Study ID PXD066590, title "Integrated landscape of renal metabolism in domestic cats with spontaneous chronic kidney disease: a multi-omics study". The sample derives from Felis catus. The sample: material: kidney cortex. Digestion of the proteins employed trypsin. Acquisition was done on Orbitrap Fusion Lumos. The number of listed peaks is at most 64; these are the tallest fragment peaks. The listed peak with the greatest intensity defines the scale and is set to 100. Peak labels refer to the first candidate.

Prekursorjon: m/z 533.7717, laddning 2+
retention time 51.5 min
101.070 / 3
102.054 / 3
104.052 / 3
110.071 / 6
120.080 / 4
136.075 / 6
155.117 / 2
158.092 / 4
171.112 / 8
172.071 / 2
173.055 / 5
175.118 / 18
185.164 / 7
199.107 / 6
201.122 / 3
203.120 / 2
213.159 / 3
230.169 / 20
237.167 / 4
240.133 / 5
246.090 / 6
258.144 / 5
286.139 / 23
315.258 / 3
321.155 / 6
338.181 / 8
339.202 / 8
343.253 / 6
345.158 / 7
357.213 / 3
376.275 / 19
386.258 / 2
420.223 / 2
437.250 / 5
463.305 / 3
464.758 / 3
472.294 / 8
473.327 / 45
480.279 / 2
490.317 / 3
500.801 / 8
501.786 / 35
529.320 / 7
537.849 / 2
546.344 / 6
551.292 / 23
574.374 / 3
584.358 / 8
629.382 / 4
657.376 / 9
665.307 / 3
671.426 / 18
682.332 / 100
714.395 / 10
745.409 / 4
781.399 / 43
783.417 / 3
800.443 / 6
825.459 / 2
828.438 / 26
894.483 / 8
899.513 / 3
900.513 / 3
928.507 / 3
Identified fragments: {"175.118": "y1", "338.181": "y2", "437.250": "y3", "551.292": "y4", "682.332": "y5", "781.399": "y6", "894.483": "y7", "173.055": "b2", "286.139": "b3", "158.092": "y1-NH3", "321.155": "y2-NH3", "420.223": "y3-NH3", "665.307": "y5-NH3", "258.144": "a3", "185.164": "internal LV-CO", "213.159": "internal LV", "246.090": "internal MN", "345.158": "internal VMN", "104.052": "Imm-M", "136.075": "Imm-Y"}
Interpretation: GDLVMNVYR
Confidence: 99%
Other candidates: none close
Modified residues: none | Molecular formula: C46H75N13O14S | Theoretical neutral mass: 1065.5277 Da | Bonds covered: 7 of 8 | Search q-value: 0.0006 | Source protein: Fatty acid synthase (FASN, A0ABI7YDG3) | Location: 1654-1662 | Protein's organism: Felis catus | Order taken from the database: G1-D2